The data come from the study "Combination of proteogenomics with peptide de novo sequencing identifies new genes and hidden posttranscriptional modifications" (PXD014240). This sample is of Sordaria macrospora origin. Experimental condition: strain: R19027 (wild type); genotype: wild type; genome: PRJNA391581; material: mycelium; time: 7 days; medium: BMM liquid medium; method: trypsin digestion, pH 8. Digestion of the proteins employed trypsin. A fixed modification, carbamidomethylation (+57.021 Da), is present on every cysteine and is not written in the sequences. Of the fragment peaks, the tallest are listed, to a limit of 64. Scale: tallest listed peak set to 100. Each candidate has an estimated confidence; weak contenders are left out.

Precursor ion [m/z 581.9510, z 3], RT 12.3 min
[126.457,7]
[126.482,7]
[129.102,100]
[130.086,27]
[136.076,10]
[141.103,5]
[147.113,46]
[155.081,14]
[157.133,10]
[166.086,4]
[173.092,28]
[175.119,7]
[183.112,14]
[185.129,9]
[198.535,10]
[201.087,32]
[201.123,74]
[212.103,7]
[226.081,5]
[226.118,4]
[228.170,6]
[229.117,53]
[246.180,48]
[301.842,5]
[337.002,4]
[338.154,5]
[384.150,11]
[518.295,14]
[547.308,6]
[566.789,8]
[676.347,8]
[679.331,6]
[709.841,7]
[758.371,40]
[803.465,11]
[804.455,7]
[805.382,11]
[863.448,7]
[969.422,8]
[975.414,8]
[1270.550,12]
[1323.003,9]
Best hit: VEPNGDAKQEESVDVK (confidence 0.99)
Mods: none | Elemental formula: C72H118N20O30 | Theoretical neutral mass: 1742.8323 Da | Precursor mass error: -0.6 ppm | Bonds covered: 8 of 15 | Organism: Sordaria macrospora | Precursor neutral mass: 1742.831 Da | Residues whose order the peaks leave open: V1-E2, N4-D6, A7-Q9, S12-D14
Peak annotations: y1-18 (129.102) | y1-17 (130.086) | y1 (147.113) | a2 (201.123) | int. PN (212.103) | y2-18 (228.170) | b2 (229.117) | y2 (246.180) | int. PNGD (384.150) | y5 (547.308) | y10^2+ (566.789) | y6 (676.347) | y13^2+ (709.841) | y14^2+ (758.371) | y7 (805.382)